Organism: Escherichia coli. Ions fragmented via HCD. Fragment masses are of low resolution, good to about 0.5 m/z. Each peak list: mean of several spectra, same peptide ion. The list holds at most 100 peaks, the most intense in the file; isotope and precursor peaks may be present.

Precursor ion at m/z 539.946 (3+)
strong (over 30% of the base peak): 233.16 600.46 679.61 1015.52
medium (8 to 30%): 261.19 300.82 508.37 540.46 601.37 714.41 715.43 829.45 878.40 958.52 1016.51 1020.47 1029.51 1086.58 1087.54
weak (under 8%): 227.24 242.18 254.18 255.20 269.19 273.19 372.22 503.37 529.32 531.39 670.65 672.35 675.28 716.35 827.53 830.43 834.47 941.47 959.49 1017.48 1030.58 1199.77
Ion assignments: y4 503.37; y5^2+ 300.82; y6 715.43; y7 829.45; y8 958.52; y9 1015.52; y9^2+ 508.37; y10 1086.58; y11 1199.77; y13^2+ 679.61; b2 261.19; y8-NH3 941.47; a2 233.16; y5 or y11^2+ 600.46; y6 iso1 716.35; y7 iso1 830.43; y8 iso1 959.49; y9 iso1 1016.51; y10 iso1 1087.54
Peptide: FLSALAGENDPEAKR 0.99
Formula: C70H112N20O24
Theoretical neutral mass: 1616.8158 Da
Share of listed intensity explained: 73%
Bonds covered: 9 of 14
Protein match: GMP synthase [glutamine-hydrolyzing] (guaA, P04079)
Residues: 294-308
Species: Escherichia coli